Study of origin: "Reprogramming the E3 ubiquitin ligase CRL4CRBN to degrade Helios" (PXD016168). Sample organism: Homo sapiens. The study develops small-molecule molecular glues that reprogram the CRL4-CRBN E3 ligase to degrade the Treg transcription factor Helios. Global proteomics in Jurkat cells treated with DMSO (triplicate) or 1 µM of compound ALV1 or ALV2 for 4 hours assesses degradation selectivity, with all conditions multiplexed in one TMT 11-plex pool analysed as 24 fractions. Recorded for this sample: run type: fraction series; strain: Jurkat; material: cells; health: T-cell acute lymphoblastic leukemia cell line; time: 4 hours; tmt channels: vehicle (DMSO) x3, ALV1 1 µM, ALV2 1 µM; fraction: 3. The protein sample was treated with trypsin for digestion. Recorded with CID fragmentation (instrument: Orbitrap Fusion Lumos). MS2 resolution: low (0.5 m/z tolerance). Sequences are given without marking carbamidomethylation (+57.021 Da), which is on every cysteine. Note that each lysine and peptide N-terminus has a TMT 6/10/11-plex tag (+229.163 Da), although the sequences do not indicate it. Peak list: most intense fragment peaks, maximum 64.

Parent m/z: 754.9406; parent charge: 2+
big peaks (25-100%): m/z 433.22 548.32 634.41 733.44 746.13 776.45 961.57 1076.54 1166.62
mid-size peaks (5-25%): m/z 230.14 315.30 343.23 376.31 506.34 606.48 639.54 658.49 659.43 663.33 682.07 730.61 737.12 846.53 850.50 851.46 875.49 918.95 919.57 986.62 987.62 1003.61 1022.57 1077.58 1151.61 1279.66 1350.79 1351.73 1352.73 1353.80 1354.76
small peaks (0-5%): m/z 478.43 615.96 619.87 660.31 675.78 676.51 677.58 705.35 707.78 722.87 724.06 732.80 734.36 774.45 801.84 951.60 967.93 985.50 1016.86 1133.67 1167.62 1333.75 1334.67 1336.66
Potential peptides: {"LYQVLDDGK": "99%"}
Chemical formula: C63[13C]8H115N13[15N]2O20
Theoretical neutral mass: 1507.8652 Da
Mass error: +1.0 ppm
Explained intensity: 72%
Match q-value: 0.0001
Neutral mass: 1507.867 Da
Residues the ladder does not order: none
What each peak is: 376.31 = y1; 433.22 = y2; 548.32 = y3; 663.33 = y4; 776.45 = y5; 875.49 = y6; 1003.61 = y7; 1166.62 = y8; 343.23 = b1; 506.34 = b2; 634.41 = b3; 733.44 = b4; 846.53 = b5; 961.57 = b6; 1076.54 = b7; 1133.67 = b8; 985.50 = y7-H2O; 986.62 = y7-NH3; 315.30 = a1; 478.43 = a2; 606.48 = a3; 746.13 = parent-H2O++; 734.36 = b4 13C; 987.62 = y7-NH3 13C; 1077.58 = b7 13C; 1167.62 = y8 13C